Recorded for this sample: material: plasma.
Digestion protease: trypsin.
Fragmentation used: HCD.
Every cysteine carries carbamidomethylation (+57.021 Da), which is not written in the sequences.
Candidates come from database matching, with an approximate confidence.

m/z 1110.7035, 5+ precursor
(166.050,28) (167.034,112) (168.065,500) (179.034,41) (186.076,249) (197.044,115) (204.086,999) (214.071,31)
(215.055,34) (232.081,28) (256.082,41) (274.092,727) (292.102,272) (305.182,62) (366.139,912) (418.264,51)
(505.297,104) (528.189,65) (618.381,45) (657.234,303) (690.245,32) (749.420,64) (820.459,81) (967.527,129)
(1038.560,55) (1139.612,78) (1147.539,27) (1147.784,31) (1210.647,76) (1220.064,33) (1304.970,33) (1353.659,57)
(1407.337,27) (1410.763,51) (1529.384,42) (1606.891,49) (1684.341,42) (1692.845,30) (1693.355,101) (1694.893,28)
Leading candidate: no reliable match
Observed mass: 5548.481 Da